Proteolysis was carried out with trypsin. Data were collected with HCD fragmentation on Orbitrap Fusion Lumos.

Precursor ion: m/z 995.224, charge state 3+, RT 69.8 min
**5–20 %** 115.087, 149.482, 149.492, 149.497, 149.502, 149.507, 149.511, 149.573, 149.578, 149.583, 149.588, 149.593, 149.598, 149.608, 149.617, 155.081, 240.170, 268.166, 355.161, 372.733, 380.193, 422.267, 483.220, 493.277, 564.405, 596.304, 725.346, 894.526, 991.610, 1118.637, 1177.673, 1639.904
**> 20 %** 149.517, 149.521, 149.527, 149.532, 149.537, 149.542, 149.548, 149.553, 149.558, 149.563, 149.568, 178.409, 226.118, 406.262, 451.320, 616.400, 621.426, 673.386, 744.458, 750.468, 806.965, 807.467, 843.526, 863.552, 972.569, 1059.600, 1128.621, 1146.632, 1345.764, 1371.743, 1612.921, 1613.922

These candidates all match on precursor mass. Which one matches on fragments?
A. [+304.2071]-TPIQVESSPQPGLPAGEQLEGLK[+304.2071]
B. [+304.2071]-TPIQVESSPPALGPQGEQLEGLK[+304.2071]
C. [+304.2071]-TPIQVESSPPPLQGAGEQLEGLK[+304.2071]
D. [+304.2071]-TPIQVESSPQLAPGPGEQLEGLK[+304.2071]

A = [+304.2071]-TPIQVESSPQPGLPAGEQLEGLK[+304.2071]. b and y ions matched to peaks: 19 for A, 14 for B, 14 for C and 17 for D.

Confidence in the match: secure, 99%
Peak labels:
451.320: y1
564.405: y2
621.426: y3
750.468: y4
863.552: y5
991.610: y6
1177.673: y8
1345.764: y10
673.386: y10^2+
1612.921: y13
806.965: y13^2+
406.262: b1
616.400: b3
744.458: b4
843.526: b5
972.569: b6
1059.600: b7
1146.632: b8
1371.743: b10
1128.621: b8-H2O
1118.637: a8
155.081: internal PG
226.118: internal PQ
268.166: internal PGL
355.161: internal PAGE
380.193: internal PQPG
483.220: internal PAGEQ
493.277: internal PQPGL
596.304: internal PAGEQL
807.467: y13^2+ M+1
1613.922: y13 M+1